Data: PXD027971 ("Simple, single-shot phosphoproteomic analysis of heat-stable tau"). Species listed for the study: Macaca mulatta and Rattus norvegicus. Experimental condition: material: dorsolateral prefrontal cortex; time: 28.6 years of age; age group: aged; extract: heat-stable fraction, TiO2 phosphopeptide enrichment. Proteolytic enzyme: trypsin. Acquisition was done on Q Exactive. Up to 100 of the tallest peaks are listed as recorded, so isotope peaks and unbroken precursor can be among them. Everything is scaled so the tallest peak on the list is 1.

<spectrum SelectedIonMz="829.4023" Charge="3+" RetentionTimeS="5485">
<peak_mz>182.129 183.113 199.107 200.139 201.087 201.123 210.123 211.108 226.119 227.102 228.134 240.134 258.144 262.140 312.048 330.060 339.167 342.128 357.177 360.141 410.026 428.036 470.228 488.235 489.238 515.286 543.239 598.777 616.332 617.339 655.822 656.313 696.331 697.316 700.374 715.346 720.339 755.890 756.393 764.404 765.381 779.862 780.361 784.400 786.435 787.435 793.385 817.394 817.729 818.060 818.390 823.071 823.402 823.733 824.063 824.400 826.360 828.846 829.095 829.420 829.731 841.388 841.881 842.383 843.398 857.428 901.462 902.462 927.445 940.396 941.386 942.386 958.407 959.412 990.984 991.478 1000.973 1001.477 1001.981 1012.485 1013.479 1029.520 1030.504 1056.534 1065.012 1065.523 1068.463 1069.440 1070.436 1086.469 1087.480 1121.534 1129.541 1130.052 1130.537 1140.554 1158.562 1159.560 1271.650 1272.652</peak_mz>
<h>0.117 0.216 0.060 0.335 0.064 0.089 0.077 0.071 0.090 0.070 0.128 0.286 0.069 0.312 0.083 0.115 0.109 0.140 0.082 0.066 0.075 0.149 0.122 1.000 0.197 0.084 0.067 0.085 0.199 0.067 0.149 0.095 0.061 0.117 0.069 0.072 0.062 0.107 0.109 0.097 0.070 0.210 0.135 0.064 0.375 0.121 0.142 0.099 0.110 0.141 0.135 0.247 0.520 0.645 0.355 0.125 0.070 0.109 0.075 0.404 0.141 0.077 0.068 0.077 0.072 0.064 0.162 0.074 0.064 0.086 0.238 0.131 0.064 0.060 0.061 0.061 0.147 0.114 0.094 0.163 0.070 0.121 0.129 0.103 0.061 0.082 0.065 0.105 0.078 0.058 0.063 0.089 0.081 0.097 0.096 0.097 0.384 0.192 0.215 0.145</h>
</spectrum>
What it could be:
* QVEKNDEDQKIEQDGIKPEDK as its M+1 isotope, 0.90
PTMs: none; Molecular formula: C103H169N29O42; Calculated mass: 2484.1980 Da; Bond coverage: 13 of 20; Order not fixed by the main ion series: Q1-V2, N5-D8, G15-I16, P18-E19, D20-K21
Peak annotations: internal PE-CO 199.11; a(2) 200.14; b(2)-H2O 210.12; b(2)-NH3 211.11; internal PE 227.10; b(2) 228.13; internal EK-H2O 240.13; internal EK 258.14; y(2) 262.14; b(3)-H2O 339.17; internal PED 342.13; b(3) 357.18; y(4)-H2O 470.23; y(4) 488.24; y(4) 13C 489.24; b(10)-H2O++ 598.78; y(5) 616.33; y(5) 13C 617.34; b(6)-H2O 696.33; b(6)-NH3 697.32; y(12)++ 700.37; b(12)-NH3++ 720.34; y(13)-NH3++ 755.89; y(13)-NH3++ 13C 756.39; y(13)++ 764.40; y(7) 786.44; y(7) 13C 787.44; prec-H2O+++ 823.07; prec-NH3+++ 823.40; prec-NH3+++ 13C 823.73; prec-NH3+++ 13C2 824.06; prec-NH3+++ 13C3 824.40; b(7)-NH3 826.36; b(14)-H2O++ 841.39; y(8) 901.46; y(8) 13C 902.46; b(8)-H2O 940.40; b(8)-NH3 941.39; b(8)-NH3 13C 942.39; b(8) 958.41; b(8) 13C 959.41; b(17)-NH3++ 990.98; b(17)-NH3++ 13C 991.48; y(17)++ 1000.97; y(17)++ 13C 1001.48; y(17)++ 13C2 1001.98; y(9)-NH3 1012.49; y(9)-NH3 13C 1013.48; y(9) 1029.52; y(18)++ 1065.01; y(18)++ 13C 1065.52; b(9)-H2O 1068.46; b(9)-NH3 1069.44; b(9)-NH3 13C 1070.44; b(9) 1086.47; b(9) 13C 1087.48; y(19)++ 1129.54; y(10)-H2O 1140.55; y(10) 1158.56; y(10) 13C 1159.56; y(11) 1271.65; y(11) 13C 1272.65